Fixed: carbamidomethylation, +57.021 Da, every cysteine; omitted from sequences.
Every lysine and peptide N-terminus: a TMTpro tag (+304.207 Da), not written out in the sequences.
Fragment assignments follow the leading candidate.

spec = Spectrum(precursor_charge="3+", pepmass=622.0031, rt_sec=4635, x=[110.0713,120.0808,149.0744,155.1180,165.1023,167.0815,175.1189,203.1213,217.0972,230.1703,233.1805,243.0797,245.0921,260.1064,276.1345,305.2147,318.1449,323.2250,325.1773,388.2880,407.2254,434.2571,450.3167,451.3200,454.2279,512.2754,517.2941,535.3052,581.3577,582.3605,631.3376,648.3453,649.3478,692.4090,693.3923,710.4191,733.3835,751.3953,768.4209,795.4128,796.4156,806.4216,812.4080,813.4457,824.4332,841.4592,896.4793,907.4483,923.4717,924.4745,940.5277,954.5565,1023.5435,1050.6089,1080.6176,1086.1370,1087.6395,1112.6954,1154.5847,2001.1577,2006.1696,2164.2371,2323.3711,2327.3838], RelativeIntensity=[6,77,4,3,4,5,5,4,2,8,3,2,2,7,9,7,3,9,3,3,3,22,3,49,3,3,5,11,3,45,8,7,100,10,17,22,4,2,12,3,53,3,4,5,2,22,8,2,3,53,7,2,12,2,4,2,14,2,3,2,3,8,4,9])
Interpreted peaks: y1 +K 451.3200 | y2 +M 582.3605 | y3 +Q 710.4191 | y4 +M 841.4592 | y5 +V 940.5277 | b1 +E 434.2571 | b2 +T 535.3052 | b3 +N 649.3478 | b4 +F 796.4156 | b5 +Q 924.4745 | b6 +V 1023.5435 | b7 +M 1154.5847 | y3-H2O 692.4090 | y3-NH3 693.3923 | y4-NH3 824.4332 | b2-H2O 517.2941 | b3-H2O 631.3376 | b5-NH3 907.4483 | a4 768.4209 | a5 896.4793 | int(MQ) 260.1064 | int(FQ) 276.1345 | imm F 120.0808 | whole tag 305.2147
Suggested sequence: ETNFQVMQMK
P(correct): 0.99
Modified residues: only the fixed ones
Monoisotopic mass: 1862.9880 Da
Bonds covered: 9 of 9
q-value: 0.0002
Precursor neutral mass: 1862.987 Da

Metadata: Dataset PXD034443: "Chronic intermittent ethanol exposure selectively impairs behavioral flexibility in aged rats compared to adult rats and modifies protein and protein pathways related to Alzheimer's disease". Derived from Rattus norvegicus. Sample details: material: hippocampus; time: young adult (8 weeks old at start); tmt mix: ethanol gavage and water gavage rats; fraction: 7. Protein cleavage by trypsin. Instrument: Q Exactive HF.